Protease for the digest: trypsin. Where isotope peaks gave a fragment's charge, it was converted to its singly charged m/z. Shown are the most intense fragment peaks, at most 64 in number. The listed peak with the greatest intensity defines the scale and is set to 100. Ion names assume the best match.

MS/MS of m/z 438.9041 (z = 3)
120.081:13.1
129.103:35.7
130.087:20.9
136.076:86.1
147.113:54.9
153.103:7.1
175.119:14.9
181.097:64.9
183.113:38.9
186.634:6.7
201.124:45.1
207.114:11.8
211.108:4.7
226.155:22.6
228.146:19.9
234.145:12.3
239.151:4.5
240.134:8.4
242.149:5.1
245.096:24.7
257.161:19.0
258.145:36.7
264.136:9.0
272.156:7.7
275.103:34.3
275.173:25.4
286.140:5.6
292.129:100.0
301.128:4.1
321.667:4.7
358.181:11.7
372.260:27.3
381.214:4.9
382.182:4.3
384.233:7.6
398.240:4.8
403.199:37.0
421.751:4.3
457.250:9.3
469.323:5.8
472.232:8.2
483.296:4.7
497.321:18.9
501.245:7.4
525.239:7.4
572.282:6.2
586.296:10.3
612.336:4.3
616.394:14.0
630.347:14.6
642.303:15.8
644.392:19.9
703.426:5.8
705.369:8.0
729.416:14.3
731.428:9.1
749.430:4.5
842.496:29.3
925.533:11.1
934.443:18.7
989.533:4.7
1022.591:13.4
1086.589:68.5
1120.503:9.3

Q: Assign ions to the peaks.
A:
m/z 129.103: y1-H2O
m/z 130.087: y1-NH3
m/z 147.113: y1
m/z 186.634: y3^2
m/z 201.124: a2
m/z 211.108: b2-H2O
m/z 242.149: y4-H2O^2
m/z 358.181: internal PM(+15.99)L
m/z 372.260: y3
m/z 421.751: y7^2
m/z 457.250: internal VPM(+15.99)L
m/z 483.296: y4-H2O
m/z 586.296: b5
m/z 612.336: y5-H2O
m/z 630.347: y5
m/z 729.416: y6
m/z 842.496: y7
m/z 925.533: y8-CH4SO
m/z 989.533: y8
m/z 1022.591: y9-CH4SO
m/z 1086.589: y9

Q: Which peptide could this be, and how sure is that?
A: EVPM(+15.99)LVEEPKK (secure, 99%)

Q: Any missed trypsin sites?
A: Yes; the enzyme missed 1, after K10.

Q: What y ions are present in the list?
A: y1, y3, y5, y6, y7, y8 and y9.

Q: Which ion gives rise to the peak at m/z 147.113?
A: The peak at m/z 147.113 comes from y1, that is, the last residue (K), charge 1+.